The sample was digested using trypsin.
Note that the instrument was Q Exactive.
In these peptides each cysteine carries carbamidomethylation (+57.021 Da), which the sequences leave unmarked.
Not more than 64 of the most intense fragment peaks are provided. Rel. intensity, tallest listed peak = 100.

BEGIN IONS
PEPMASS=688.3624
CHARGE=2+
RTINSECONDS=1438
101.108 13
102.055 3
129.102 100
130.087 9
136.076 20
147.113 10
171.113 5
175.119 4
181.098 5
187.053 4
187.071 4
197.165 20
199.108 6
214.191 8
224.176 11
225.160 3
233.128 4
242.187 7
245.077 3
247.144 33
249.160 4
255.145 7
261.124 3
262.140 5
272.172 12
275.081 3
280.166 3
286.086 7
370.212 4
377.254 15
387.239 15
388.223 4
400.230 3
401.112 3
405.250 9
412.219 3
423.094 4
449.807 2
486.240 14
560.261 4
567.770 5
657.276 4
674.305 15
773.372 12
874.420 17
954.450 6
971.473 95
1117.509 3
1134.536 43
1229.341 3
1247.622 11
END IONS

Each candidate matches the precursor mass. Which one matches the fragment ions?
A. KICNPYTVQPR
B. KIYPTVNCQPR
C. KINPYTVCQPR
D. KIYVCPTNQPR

Pick B, KIYPTVNCQPR. b and y ions matched: 7 for A, 14 for B, 8 for C and 10 for D.

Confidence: firm, 99%
Marked peaks: a1 at 101.108, immonium Y at 136.076, internal-PT-CO at 171.113, y1 at 175.119, internal-PT-H2O at 181.098, internal-PT at 199.108, a2 at 214.191, b2-H2O at 224.176, b2-NH3 at 225.160, internal-YP-CO at 233.128, b2 at 242.187, y2-NH3 at 255.145, internal-YP at 261.124, y2 at 272.172, internal-NC at 275.081, a3 at 377.254, b3-H2O at 387.239, b3-NH3 at 388.223, y3 at 400.230, b3 at 405.250, internal-PTVN at 412.219, y8^2+ at 486.240, y4 at 560.261, y9^2+ at 567.770, y5-NH3 at 657.276, y5 at 674.305, y6 at 773.372, y7 at 874.420, y8-NH3 at 954.450, y8 at 971.473, y9-NH3 at 1117.509, y9 at 1134.536, y10 at 1247.622